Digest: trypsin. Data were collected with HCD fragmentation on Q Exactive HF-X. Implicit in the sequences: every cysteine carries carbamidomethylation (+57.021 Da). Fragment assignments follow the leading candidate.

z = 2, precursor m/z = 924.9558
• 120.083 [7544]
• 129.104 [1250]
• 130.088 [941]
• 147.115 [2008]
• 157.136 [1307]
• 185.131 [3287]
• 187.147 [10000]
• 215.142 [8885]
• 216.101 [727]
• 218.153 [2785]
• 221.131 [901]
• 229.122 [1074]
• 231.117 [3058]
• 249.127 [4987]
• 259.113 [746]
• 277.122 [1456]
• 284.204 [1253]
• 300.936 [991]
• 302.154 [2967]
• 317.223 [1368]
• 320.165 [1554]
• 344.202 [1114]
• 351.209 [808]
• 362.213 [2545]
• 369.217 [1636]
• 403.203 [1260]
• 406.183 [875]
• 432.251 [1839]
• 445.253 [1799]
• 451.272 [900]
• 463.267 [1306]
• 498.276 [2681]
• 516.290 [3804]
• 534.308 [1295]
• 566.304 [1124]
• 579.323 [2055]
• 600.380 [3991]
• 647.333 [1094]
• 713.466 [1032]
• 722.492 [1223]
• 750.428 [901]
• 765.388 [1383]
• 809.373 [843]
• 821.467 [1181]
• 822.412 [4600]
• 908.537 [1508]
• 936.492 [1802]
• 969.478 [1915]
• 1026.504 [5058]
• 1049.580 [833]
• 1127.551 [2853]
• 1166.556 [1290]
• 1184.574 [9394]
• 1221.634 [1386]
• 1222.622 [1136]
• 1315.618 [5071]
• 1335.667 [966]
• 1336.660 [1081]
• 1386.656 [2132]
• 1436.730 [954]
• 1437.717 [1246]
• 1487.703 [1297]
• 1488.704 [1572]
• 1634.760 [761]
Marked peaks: 147.115: y1 +K; 218.153: y2 +A; 317.223: y3 +V; 432.251: y4 +D; 579.323: y5 +F; 765.388: y7 +GE; 822.412: y8 +G; 969.478: y9 +F; 1026.504: y10 +G; 1127.551: y11 +T; 1184.574: y12 +G; 1315.618: y13 +M; 1386.656: y14 +A; 1487.703: y15 +T; 1634.760: y16 +F; 215.142: b2 +TI; 362.213: b3 +F; 463.267: b4 +T; 129.104: y1-18; 130.088: y1-17; 1166.556: y12-18; 809.373: y16-17^2; 344.202: b3-18; 445.253: b4-18; 516.290: b5-18; 647.333: b6-18; 187.147: a2; 216.101: int. GTG; 221.131: int. FT-28; 231.117: int. FT-18; 249.127: int. FT; 259.113: int. EF-18; 277.122: int. EF; 302.154: int. FTA-18; 320.165: int. FTA; 120.083: Imm-F; 1488.704: y15 M+1
Proposed sequence: TIFTAMGTGFGGEFDVAK
Confidence: secure, 99%
Monoisotopic mass: 1847.8764 Da | Share of listed intensity explained: 74% | Backbone bonds with an ion: 15 of 17 | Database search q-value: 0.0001 | Protein match: DNA gyrase subunit B (gyrB, A0A1D2L125) | Neutral mass: 1847.897 Da | Residues the ladder does not order: T1-I2, G12-E13
Likely co-fragmented peptide: ALVETNGDIDAAIDYLR (2+), giving 185.131: b2; 451.272: y3; 566.304: y4; 750.428: y6; 821.467: y7; 936.492: y8; 1049.580: y9; 1221.634: y11; 1335.667: y12; 1436.730: y13